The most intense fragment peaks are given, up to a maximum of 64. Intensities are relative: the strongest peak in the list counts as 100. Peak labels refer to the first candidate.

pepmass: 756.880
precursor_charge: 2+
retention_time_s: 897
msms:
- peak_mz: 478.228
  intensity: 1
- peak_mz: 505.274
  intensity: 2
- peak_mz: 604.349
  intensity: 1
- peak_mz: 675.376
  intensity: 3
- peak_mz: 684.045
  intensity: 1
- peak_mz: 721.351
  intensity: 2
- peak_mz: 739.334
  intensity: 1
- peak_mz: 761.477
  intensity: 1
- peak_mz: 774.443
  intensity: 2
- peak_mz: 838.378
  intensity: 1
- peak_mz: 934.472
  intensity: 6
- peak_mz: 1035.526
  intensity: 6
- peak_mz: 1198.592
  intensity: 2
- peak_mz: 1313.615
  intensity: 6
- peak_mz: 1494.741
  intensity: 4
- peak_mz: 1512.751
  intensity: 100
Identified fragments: 505.274 = y4, 604.349 = y5 +V, 675.376 = y6 +A, 774.443 = y7 +V, 934.472 = y8 +C[Carbamidomethyl], 1035.526 = y9 +T, 1198.592 = y10 +Y, 1313.615 = y11 +D, 721.351 = y12++ +K, 478.228 = b4, 838.378 = b7 +TC[Carbamidomethyl]V, 1512.751 = precursor
Putative IDs:
  AKDYTC[Carbamidomethyl]VAVQTTR 99%
Matched intensity: 95%
Protein: EGF-like domain-containing protein (P43SY_007673, A0AAD5M4S1)
Protein positions: 43-55

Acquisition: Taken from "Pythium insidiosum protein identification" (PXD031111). Taxon: Pythium sp. PV So7. Cell-free culture filtrate from Sabouraud dextrose broth cultures (7 days), concentrated, separated by SDS-PAGE, gel lanes cut and in-gel trypsin digested; nano-LC C18 (45 min gradient), micrOTOF-Q II data-dependent MS/MS; Mascot search against the Pi-S genome. Recorded for this sample: strain: Pi-S; material: cell-free culture filtrate; medium: Sabouraud dextrose broth; time: 7 days; treatment: 37 °C (body temperature). The proteins underwent trypsin digestion. Mass spectrometer used: Bruker Daltonics micrOTOF series.